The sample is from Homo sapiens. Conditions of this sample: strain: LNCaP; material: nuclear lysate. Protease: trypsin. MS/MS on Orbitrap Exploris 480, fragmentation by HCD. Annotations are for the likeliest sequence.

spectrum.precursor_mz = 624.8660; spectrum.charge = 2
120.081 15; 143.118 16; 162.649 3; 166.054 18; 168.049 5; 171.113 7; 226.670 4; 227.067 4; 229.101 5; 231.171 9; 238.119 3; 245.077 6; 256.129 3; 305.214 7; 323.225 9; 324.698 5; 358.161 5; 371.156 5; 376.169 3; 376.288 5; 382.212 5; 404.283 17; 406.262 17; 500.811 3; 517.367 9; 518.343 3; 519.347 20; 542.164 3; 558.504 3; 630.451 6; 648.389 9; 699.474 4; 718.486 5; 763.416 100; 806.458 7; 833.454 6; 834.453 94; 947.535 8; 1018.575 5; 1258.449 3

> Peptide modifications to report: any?
Yes: a TMTpro tag on the N-terminus.

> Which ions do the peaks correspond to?
231.171 = y2; 406.262 = b1; 519.347 = b2; 648.389 = b3; 763.416 = b4; 834.453 = b5; 947.535 = b6; 1018.575 = b7; 806.458 = a5; 143.118 = internal-AV-28; 171.113 = internal-AV; 227.067 = internal-ED-18; 245.077 = internal-ED; 358.161 = internal-IED; 305.214 = whole tag

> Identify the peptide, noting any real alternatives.
(+304.21)-TIEDAIAVL
Estimated confidence: 99%